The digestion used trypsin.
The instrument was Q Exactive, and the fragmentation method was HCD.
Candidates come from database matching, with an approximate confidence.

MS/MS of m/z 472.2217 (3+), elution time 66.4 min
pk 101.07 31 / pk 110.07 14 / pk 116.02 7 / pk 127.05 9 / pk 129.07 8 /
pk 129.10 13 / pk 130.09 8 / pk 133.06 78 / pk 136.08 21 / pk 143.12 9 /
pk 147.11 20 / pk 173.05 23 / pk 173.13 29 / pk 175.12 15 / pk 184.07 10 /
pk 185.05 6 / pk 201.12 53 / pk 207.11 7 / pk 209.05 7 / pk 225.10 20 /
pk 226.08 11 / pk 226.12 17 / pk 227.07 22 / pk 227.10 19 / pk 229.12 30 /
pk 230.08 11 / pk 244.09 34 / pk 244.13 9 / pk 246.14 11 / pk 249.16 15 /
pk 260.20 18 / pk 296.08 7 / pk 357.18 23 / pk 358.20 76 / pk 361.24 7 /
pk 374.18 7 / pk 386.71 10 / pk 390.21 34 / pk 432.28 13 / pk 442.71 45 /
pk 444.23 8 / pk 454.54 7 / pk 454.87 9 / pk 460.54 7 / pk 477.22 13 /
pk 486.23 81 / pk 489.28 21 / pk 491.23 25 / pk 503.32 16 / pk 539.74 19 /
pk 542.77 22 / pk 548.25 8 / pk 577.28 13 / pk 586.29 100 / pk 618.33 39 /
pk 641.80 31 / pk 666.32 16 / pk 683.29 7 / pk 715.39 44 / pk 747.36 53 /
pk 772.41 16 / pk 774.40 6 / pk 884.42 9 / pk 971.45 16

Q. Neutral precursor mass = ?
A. Computed: 1413.643 Da. Method: (m/z − 1.00728) × 3.

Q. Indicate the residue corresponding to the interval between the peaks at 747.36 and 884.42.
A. Delta = 137.06; match: histidine (H) (residue mass 137.06).

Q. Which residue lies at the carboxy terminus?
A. Arginine, i.e. R.

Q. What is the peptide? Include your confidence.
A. DQSISHEEVTNR (firm)

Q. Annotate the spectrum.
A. y(10)²⁺ at 586.29 | y(8)²⁺ at 486.23 | internal SI at 201.12 | y(6) at 747.36 | y(7)²⁺ at 442.71 | b(2) at 244.09 | y(3) at 390.21 | y(11)-NH3²⁺ at 641.80 | immonium Q at 101.07 | internal EV at 229.12 | internal SI-CO at 173.13 | y(9)²⁺ at 542.77 | b(2)-NH3 at 227.07 | y(4) at 489.28 | internal SH at 225.10 | y(8) at 971.45 | y(1) at 175.12 | immonium H at 110.07 | y(8)-H2O²⁺ at 477.22 | y(10)-H2O²⁺ at 577.28 | b(2)-H2O at 226.08 | y(7) at 884.42 | y(6)²⁺ at 374.18

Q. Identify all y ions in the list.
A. y1, y3, y4, y6, y7, y8, y9 and y10.

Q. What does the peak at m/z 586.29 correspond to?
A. At m/z 586.29: y(10)²⁺, corresponding to the last 10 residues (SISHEEVTNR), charge 2+.

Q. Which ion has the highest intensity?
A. The signal at m/z 586.29 corresponds to y(10)²⁺, namely the last 10 residues (SISHEEVTNR), charge 2+.